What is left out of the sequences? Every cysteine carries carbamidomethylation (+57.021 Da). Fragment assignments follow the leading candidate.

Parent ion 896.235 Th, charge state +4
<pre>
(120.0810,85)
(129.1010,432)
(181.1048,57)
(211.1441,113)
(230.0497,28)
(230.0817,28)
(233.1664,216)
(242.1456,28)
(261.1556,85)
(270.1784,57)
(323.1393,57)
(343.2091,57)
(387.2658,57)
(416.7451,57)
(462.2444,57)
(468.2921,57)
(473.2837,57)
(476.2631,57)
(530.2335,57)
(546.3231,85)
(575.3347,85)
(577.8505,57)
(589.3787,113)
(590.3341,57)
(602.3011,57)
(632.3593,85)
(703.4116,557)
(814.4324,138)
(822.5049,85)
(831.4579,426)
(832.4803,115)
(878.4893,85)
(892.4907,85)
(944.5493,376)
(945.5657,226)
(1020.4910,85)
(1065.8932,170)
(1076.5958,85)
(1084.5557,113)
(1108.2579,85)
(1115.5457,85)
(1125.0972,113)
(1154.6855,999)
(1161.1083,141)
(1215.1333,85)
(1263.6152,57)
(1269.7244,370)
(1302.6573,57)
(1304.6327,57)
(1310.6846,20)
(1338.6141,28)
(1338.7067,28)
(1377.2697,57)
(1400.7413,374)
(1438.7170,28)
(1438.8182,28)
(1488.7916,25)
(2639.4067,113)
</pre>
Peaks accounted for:
imm(F): 120.0810
internal PL: 211.1441
a2: 233.1664
b2: 261.1556
y6-H2O++: 343.2091
y3: 387.2658
b7-H2O++: 416.7451
internal PLNH: 462.2444
b4-H2O: 468.2921
b8-H2O++: 473.2837
b9++: 546.3231
y10++: 577.8505
b11++: 632.3593
y6: 703.4116
y7-NH3: 814.4324
y7: 831.4579
b7-H2O: 832.4803
y15++: 878.4893
y8: 944.5493
b8-H2O: 945.5657
b28+++: 1065.8932
y10: 1154.6855
y11: 1269.7244
b23-H2O++: 1310.6846
y12: 1400.7413
b26-NH3++: 1488.7916
Top candidate: FLKPLNHLQTAAETFDNKLMDPILQNTTVIR
Chance of being right: 0.90
Alternatives: none
PTMs: none; Monoisotopic mass: 3580.9076 Da

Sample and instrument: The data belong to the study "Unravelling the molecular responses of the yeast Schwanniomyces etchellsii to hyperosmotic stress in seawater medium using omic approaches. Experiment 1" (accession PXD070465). The sample: organism: Schwanniomyces etchellsii; strain: CECT 11406; material: yeast cells. Protein digestion was performed with trypsin. What were the spectra measured on? TripleTOF 6600+.